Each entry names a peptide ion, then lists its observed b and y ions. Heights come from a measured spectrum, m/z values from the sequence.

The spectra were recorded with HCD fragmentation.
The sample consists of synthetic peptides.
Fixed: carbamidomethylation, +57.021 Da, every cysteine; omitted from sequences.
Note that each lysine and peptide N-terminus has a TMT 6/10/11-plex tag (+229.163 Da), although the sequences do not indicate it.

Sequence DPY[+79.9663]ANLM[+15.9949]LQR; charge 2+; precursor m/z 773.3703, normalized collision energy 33
175.119 11 y1
303.178 3 y2
345.197 100 b1
416.262 3 y3
442.250 1 b2
563.297 1 y4
601.275 2 y9²⁺
685.280 2 b3
756.317 2 b4
870.360 4 b5
983.444 3 b6
1201.544 9 y9

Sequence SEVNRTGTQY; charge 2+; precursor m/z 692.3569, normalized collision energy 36
182.081 13 y1
310.140 19 y2
317.202 44 b1
408.232 44 b5²⁺
411.187 5 y3
446.245 100 b2
458.756 12 b6²⁺
487.267 9 b7²⁺
537.791 28 b8²⁺
545.313 74 b3
569.257 7 y5
601.820 83 b9²⁺
659.356 63 b4
725.358 14 y6
815.457 7 b5
839.401 25 y7
938.469 61 y8
973.526 5 b7
1067.512 40 y9
1074.574 5 b8

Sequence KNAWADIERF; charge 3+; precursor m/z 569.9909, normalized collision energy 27
166.086 12 y1
294.218 7 b1²⁺
322.187 13 y2
351.239 8 b2²⁺
386.758 21 b3²⁺
479.797 15 b4²⁺
564.314 73 y4
572.829 100 b6²⁺
629.371 13 b7²⁺
679.341 3 y5
693.893 19 b8²⁺
750.378 7 y6
936.457 4 y7
1007.495 2 y8
1121.537 2 y9

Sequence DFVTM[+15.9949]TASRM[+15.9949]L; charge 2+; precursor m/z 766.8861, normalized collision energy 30
132.102 1 y1
279.137 13 y2
345.197 100 b1
435.238 4 y3
492.266 42 b2
522.270 3 y4
591.334 46 b3
593.308 14 y5
627.821 33 b9²⁺
692.382 22 b4
839.417 5 b5
841.391 1 y7
940.465 5 b6
942.438 3 y8
1011.502 5 b7
1041.507 2 y9
1098.534 3 b8
1188.575 4 y10

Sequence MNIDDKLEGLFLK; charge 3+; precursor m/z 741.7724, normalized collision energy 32
361.211 14 b1
376.276 29 y1
489.360 14 y2
588.338 29 b3
636.428 29 y3
644.870 29 b7²⁺
703.365 29 b4
703.463 100 y8²⁺
709.392 57 b8²⁺
737.902 14 b9²⁺
760.976 71 y9²⁺
794.444 29 b10²⁺
806.534 29 y5
818.392 57 b5
867.979 29 b11²⁺
924.521 14 b12²⁺
932.053 29 y12²⁺
935.576 14 y6

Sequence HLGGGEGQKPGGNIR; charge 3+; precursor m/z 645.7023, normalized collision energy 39
175.119 67 y1
288.203 12 y2
326.192 7 b5²⁺
367.229 100 b1
390.714 12 b6²⁺
480.313 31 b2
485.803 14 y7²⁺
578.343 40 y9²⁺
594.356 8 b4
613.342 74 y6
661.883 66 b9²⁺
671.375 9 y11²⁺
699.886 12 y12²⁺
728.397 76 y13²⁺
780.420 18 b6
784.939 96 y14²⁺
824.452 39 b13²⁺
880.994 26 b14²⁺
965.500 12 b8
1455.786 16 y13

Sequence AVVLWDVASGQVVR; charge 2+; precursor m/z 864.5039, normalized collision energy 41
175.119 46 y1
274.187 6 y2
301.207 100 b1
373.256 2 y3
400.276 95 b2
499.344 69 b3
501.314 2 y4
558.336 6 y5
612.428 39 b4
645.368 6 y6
716.405 9 y7
798.508 6 b5
815.473 53 y8
913.534 34 b6
930.500 11 y9
1012.603 5 b7
1083.640 3 b8
1116.580 13 y10
1229.664 11 y11
1328.732 8 y12
1427.801 4 y13

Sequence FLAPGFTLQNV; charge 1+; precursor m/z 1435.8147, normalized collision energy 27
360.188 3 y3
377.239 17 b1
490.323 34 b2
561.360 100 b3
715.434 8 b5
862.502 16 b6
875.462 73 y8
946.499 16 y9
963.550 16 b7
1076.634 12 b8
1204.693 8 b9
1318.736 3 b10

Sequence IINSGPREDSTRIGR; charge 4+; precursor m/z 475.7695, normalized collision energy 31
173.116 1 y3²⁺
175.119 6 y1
232.140 9 y2
251.166 1 y4²⁺
301.690 2 y5²⁺
343.254 20 b1
345.206 100 y6²⁺
396.214 1 y10³⁺
402.720 10 y7²⁺
415.222 1 y11³⁺
456.338 13 b2
484.298 6 b7²⁺
519.284 2 b12³⁺
519.941 5 y14³⁺
548.819 1 b8²⁺
570.381 6 b3
575.986 1 b14³⁺
606.333 22 b9²⁺
649.849 2 b10²⁺
700.373 1 b11²⁺
714.435 1 b5
779.408 1 y14²⁺

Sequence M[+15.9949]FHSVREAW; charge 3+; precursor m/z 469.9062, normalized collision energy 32
205.097 17 y1
276.134 3 y2
331.170 6 b3²⁺
374.686 5 b4²⁺
377.206 16 b1
442.722 7 y7²⁺
502.271 4 b6²⁺
516.257 2 y8²⁺
524.274 16 b2
566.792 20 b7²⁺
602.311 10 b8²⁺
660.346 26 y5
747.378 100 y6
884.437 5 y7

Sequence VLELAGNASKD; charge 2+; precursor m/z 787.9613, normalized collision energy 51
329.239 100 b1
442.323 57 b2
491.303 9 y2
571.365 85 b3
578.335 8 y3
649.372 5 y4
684.449 17 b4
755.486 7 b5
763.415 1 y5
812.508 5 b6
820.436 3 y6
891.473 2 y7
926.551 3 b7

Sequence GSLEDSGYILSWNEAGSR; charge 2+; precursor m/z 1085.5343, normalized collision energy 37
175.119 27 y1
287.192 18 b1
374.224 44 b2
390.210 62 y4
487.308 29 b3
519.252 18 y5
616.350 31 b4
633.295 9 y6
731.377 100 b5
818.409 17 b6
819.374 19 y7
875.431 42 b7
906.406 25 y8
1019.490 21 y9
1038.494 55 b8
1151.578 32 b9
1264.662 17 b10
1351.694 10 b11
1352.659 9 y12
1439.691 41 y13
1554.718 12 y14